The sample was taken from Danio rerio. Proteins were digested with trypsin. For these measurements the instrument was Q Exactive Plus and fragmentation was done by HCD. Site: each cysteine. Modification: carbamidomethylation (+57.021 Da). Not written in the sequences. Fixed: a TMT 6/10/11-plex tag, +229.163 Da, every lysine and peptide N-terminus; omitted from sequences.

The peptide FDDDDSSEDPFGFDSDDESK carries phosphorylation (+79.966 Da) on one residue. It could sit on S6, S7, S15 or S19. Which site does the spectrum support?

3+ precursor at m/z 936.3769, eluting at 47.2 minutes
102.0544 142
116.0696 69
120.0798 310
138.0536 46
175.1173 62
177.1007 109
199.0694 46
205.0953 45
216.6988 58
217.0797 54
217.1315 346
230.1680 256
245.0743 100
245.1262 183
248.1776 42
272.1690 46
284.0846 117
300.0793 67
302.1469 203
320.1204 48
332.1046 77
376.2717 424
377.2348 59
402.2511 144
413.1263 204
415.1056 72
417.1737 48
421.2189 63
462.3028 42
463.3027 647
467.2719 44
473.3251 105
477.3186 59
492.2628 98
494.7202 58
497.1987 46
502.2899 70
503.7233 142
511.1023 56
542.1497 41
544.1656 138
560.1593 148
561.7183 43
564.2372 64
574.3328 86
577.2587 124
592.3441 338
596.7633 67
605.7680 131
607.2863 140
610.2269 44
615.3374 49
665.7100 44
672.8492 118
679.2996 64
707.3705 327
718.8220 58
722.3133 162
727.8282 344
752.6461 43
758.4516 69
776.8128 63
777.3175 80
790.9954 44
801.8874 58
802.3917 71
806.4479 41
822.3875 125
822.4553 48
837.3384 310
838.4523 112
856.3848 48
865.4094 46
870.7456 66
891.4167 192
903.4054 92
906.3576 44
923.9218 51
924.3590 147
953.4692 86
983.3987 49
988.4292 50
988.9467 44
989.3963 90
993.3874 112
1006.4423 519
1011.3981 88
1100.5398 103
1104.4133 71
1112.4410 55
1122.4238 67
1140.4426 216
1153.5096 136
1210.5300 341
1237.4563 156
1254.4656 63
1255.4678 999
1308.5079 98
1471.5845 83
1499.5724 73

Site = S15; peptide = FDDDDSSEDPFGFDS(+79.97)DDESK. y2 at 463.3027, y3 at 592.3441 and y4 at 707.3705: consistent with S15, not with S19. It is S15, and not S7, that fits b8 at 1140.4426, b9 at 1255.4678 and y9 at 1308.5079. ion(s): b8 at 1140.4426, b9 at 1255.4678 and y9 at 1308.5079 | fits: S15 | does not fit: S6.

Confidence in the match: 0.99
Identified fragments: {"Imm-E": 102.0544, "Imm-F": 120.0798, "internal FG-CO": 177.1007, "internal SE-H2O": 199.0694, "internal FG": 205.0953, "internal SE": 217.0797, "internal PF-CO": 217.1315, "intact tag": 230.1680, "internal ED": 245.0743, "internal PF": 245.1262, "internal PFG": 302.1469, "internal GFD": 320.1204, "internal SED": 332.1046, "y1": 376.2717, "b1": 377.2348, "internal DPFG": 417.1737, "y2": 463.3027, "b2": 492.2628, "y7-H3PO4++": 503.7233, "internal PFGFD": 564.2372, "y3-H2O": 574.3328, "y8-H3PO4++": 577.2587, "y3": 592.3441, "y9-H3PO4++": 605.7680, "b3": 607.2863, "y10-H3PO4++": 679.2996, "y4": 707.3705, "b4": 722.3133, "y11-H3PO4++": 727.8282, "y11++": 776.8128, "y11++ M+1": 777.3175, "b5": 837.3384, "y6-H3PO4": 891.4167, "b6-H2O": 906.3576, "a7": 983.3987, "y6": 989.3963, "b7-H2O": 993.3874, "y7-H3PO4": 1006.4423, "b7": 1011.3981, "y7": 1104.4133, "a8": 1112.4410, "b8-H2O": 1122.4238, "b8": 1140.4426, "y8-H3PO4": 1153.5096, "y9-H3PO4": 1210.5300, "b9-H2O": 1237.4563, "b9": 1255.4678, "y9": 1308.5079}